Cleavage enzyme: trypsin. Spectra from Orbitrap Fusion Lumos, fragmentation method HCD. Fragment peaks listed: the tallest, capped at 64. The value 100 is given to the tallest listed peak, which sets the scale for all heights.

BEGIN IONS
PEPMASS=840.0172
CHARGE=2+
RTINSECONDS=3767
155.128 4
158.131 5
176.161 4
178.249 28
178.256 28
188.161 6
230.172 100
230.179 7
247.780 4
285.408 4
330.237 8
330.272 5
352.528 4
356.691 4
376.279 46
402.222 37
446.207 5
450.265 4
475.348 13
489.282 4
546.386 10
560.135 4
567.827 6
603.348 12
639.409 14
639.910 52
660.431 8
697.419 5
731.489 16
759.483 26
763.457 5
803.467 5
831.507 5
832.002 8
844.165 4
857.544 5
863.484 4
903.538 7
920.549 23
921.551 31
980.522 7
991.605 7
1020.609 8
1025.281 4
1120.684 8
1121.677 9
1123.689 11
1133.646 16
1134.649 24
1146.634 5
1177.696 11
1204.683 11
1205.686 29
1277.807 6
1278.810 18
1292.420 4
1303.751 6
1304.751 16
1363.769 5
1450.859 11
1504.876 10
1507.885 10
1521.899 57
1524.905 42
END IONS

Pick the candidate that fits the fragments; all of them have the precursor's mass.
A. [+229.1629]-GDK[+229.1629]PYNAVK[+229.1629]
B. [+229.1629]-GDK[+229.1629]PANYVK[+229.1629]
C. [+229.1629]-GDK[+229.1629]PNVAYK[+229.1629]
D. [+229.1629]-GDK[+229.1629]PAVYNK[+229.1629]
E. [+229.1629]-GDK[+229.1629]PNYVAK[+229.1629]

[+229.1629]-GDK[+229.1629]PYNAVK[+229.1629], labeled A. Series b and y, matched ions: 12 for A, 9 for B, 7 for C, 7 for D and 9 for E.

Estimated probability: 98%
Peak identities:
ion	m/z
y1	376.279
y2	475.348
y3	546.386
y4	660.431
y6	920.549
y7	1277.807
y7++	639.409
b2	402.222
b3	759.483
b6	1133.646
b7	1204.683
b8	1303.751
a3	731.489
p-NH3++	831.507
int. PYNA	446.207
whole tag	230.172
p-NH3++ isotope	832.002